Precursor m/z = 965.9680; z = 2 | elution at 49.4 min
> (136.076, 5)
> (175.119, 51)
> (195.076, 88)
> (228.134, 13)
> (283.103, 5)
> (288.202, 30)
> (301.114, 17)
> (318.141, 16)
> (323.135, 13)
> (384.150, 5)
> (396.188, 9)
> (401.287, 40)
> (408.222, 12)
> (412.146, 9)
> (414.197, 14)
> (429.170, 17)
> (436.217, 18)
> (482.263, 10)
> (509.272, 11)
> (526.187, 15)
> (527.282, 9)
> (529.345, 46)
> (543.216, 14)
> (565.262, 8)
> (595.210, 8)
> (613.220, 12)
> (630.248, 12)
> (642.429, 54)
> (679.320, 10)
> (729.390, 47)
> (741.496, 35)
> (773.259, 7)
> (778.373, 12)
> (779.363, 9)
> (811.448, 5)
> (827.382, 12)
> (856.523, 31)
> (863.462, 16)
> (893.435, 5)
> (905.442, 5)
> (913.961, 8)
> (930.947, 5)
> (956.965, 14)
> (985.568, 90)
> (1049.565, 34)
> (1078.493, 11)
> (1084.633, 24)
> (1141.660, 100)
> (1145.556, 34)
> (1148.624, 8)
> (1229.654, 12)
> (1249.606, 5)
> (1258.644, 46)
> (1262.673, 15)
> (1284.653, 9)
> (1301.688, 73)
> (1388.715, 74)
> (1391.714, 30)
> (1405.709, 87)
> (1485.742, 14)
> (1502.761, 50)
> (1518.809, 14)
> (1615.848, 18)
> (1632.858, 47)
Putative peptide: AGN(+0.98)GQNSC(+57.02)GVEDVLQLLR
Chance of being right: 0.99
Monoisotopic mass: 1929.9214 Da; Mass error: +0.0 ppm; Order taken from the database: A1-G4
Assignments: y1 +R (175.119) | y2 +L (288.202) | y3 +L (401.287) | y4 +Q (529.345) | y5 +L (642.429) | y6 +V (741.496) | y7 +D (856.523) | y8 +E (985.568) | y9 +V (1084.633) | y10 +G (1141.660) | y11 +C(+57.02) (1301.688) | y12 +S (1388.715) | y13 +N (1502.761) | b4 (301.114) | b5 +Q (429.170) | b6 +N (543.216) | b7 +S (630.248) | y11-NH3 (1284.653) | y13-NH3 (1485.742) | b4-H2O (283.103) | b5-NH3 (412.146) | b6-NH3 (526.187) | b7-NH3 (613.220) | prec-H2O^2+ (956.965)

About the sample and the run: Origin (species): Homo sapiens. Conditions of this sample: run type: fraction series; strain: Hep3B; material: cells; health: hepatocellular carcinoma; method: Q Exactive, data-dependent LC-MS/MS; fraction: fraction 9. Note that fragmentation was by HCD.